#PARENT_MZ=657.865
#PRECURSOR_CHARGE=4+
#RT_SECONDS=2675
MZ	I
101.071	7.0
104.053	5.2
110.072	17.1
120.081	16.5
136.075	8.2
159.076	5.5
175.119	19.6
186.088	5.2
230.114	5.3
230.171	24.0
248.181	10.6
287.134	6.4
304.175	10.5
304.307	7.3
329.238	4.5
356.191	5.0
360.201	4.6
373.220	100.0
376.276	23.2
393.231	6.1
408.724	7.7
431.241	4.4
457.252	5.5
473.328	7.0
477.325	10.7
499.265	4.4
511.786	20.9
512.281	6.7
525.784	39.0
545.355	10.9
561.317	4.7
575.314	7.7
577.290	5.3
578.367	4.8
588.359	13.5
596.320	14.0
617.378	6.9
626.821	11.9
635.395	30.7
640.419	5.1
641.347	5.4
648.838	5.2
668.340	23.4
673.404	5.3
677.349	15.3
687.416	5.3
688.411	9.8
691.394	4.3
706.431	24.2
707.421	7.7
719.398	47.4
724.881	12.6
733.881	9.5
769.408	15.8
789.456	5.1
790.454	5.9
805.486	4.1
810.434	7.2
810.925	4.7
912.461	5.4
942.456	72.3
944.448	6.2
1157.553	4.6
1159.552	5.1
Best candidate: [+229.1629]-C[+57.0215]LAVHPDMVTIATGQVAGTTK[+229.1629] (very high)
Formula: C108[13C]8H196N28[15N]2O34S2 | Monoisotopic mass: 2627.4181 Da | Matched intensity: 36% | Bond coverage: 12 of 20 | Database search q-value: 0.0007 | Protein match: Echinoderm microtubule-associated protein-like 2 (Eml2, Q6P6T4) | Residues: 110-130 | Species: Rattus norvegicus | Stretches of unproven order: C1-V4, H5-M8, T13-Q15
Annotated peaks: 376.276 [y1] | 477.325 [y2] | 578.367 [y3] | 635.395 [y4] | 706.431 [y5] | 805.486 [y6] | 673.404 [b4] | 577.290 [b8++] | 626.821 [b9++] | 677.349 [b10++] | 733.881 [b11++] | 769.408 [b12++] | 912.461 [b15++] | 617.378 [y4-H2O] | 688.411 [y5-H2O] | 668.340 [b10-H2O++] | 724.881 [b11-H2O++] | 810.925 [b13-H2O++] | 230.114 [internal ATG] | 287.134 [internal TGQ] | 356.191 [internal GQVA] | 101.071 [imm. Q] | 104.053 [imm. M] | 110.072 [imm. H] | 230.171 [whole tag]

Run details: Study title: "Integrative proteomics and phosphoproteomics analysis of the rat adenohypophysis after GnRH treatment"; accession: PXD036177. The biological source of the sample is Rattus norvegicus. Conditions of this sample: material: adenohypophysis; multiplexed conditions: negative control and GnRH (gonadorelin) treated. The proteins were cleaved with trypsin. Fragmentation by HCD; spectra measured on Q Exactive HF.